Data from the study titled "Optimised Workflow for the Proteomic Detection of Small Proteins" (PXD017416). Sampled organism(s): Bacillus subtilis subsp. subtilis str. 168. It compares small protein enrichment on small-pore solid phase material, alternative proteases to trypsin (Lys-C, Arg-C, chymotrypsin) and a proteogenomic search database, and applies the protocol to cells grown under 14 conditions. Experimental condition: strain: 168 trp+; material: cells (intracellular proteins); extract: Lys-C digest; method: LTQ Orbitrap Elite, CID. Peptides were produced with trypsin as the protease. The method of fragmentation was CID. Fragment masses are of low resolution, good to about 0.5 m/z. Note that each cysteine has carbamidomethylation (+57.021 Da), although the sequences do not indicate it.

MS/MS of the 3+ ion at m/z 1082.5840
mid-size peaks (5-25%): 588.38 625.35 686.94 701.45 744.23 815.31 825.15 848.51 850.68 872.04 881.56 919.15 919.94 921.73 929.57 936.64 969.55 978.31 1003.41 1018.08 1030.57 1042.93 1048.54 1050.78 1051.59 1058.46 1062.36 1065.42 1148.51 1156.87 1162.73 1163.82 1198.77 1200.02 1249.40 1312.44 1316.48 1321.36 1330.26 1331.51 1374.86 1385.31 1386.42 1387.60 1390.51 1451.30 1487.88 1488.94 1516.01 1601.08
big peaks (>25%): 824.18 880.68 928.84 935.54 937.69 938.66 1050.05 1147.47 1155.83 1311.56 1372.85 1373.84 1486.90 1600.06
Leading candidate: GVHAIM(+15.99)PGASPIGSGQGILNPLNLSFIIEQAK
Assignment confidence: fairly confident
PTMs: oxidation on M6; Formula: C145H237N39O43S; Calculated monoisotopic mass: 3244.7278 Da; Precursor error: +0.7 ppm; Share of listed intensity explained: 61%; Backbone bonds with an ion: 14 of 31; Organism: Bacillus subtilis; Order not shown by the fragments: G1-M6, P7-A9, S10-I12, G13-S14, G15-I18, P21-L22, E29-K32
Assignments: 588.38 = y5 | 625.35 = b6 | 686.94 = y12^2+ | 701.45 = y6 | 744.23 = y13^2+ | 824.18 = b18^2+ | 848.51 = y7 | 850.68 = b9 | 880.68 = b19^2+ | 935.54 = y8 | 936.64 = y8 iso1 | 937.69 = b20^2+ or b10 | 978.31 = y18^2+ | 1030.57 = y9-H2O or y30^3+ | 1042.93 = b22^2+ | 1048.54 = y9 | 1050.05 = y20^2+ | 1147.47 = b12 or b24-H2O^2+ | 1162.73 = y10 | 1163.82 = y10 iso1 | 1198.77 = y23^2+ | 1200.02 = b25^2+ | 1311.56 = y26^2+ | 1372.85 = y12 | 1373.84 = y12 iso1 | 1386.42 = b28^2+ | 1486.90 = y13 | 1487.88 = y13 iso1 | 1600.06 = y14 | 1601.08 = y14 iso1